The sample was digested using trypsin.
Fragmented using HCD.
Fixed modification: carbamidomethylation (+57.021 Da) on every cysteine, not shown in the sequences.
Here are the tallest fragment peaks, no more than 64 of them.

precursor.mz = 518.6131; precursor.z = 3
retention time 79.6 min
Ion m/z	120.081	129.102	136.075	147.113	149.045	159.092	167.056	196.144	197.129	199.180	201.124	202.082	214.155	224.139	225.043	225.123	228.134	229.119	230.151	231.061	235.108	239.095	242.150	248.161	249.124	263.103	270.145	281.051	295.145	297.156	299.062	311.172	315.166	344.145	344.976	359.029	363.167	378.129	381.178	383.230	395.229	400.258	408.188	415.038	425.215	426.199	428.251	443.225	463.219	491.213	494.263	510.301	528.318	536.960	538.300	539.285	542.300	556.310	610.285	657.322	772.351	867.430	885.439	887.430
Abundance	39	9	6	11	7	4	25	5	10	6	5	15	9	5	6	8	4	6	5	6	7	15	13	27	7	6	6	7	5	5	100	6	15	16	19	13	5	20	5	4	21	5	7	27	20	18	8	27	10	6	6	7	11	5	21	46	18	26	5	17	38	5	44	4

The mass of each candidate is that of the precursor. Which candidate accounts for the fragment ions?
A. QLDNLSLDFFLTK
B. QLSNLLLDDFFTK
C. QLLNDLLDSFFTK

B, QLSNLLLDDFFTK.

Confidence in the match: very strong, 99%
Fragment matches: 147.113 [y1 +K], 248.161 [y2 +T], 395.229 [y3 +F], 542.300 [y4 +F], 657.322 [y5 +D], 772.351 [y6 +D], 885.439 [y7 +L], 242.150 [b2 +QL], 443.225 [b4 +SN], 556.310 [b5 +L], 129.102 [y1-H2O], 230.151 [y2-H2O], 867.430 [y7-H2O], 224.139 [b2-H2O], 225.123 [b2-NH3], 311.172 [b3-H2O], 425.215 [b4-H2O], 426.199 [b4-NH3], 538.300 [b5-H2O], 539.285 [b5-NH3], 214.155 [a2], 528.318 [a5], 201.124 [internal LS], 202.082 [internal SN], 228.134 [internal NL], 229.119 [internal LD], 231.061 [internal DD], 235.108 [internal DF-CO], 249.124 [internal FT], 263.103 [internal DF], 295.145 [internal FF], 297.156 [internal LSN-H2O], 315.166 [internal LSN], 344.145 [internal LDD], 378.129 [internal DDF], 428.251 [internal LSNL], 491.213 [internal LDDF], 120.081 [immonium F]